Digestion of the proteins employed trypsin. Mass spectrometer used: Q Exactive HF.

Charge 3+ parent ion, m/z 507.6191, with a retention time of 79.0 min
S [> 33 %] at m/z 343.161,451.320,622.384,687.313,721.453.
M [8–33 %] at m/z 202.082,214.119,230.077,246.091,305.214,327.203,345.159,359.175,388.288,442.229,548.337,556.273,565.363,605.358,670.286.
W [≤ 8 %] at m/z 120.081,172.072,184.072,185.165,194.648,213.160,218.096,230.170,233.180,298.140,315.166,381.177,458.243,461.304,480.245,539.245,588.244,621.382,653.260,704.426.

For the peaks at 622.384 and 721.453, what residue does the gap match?
Gap 99.069: valine (V), residue mass 99.068.

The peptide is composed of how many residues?
11 residues.

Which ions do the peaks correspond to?
y1 +K[TMTpro] 451.320
y2 +N 565.363
y3 +G 622.384
y4 +V 721.453
b2 +ND 230.077
b3 +I 343.161
b4 +V 442.229
b5 +N 556.273
b6 +M 687.313
y2-NH3 548.337
y3-NH3 605.358
y4-NH3 704.426
b5-NH3 539.245
b6-NH3 670.286
a2 202.082
a3 315.166
internal GN 172.072
internal IV-CO 185.165
internal IV 213.160
internal VN 214.119
internal NM-CO 218.096
internal NM 246.091
internal IVN 327.203
internal VNM 345.159
internal NML 359.175
internal IVNM 458.243
cleaved tag 305.214

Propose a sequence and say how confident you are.
NDIVNMLVGNK[TMTpro] [99%]

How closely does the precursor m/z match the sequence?
The error is +0.1 ppm, given a calculated m/z of 507.6190.

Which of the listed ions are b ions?
b2, b3, b4, b5 and b6.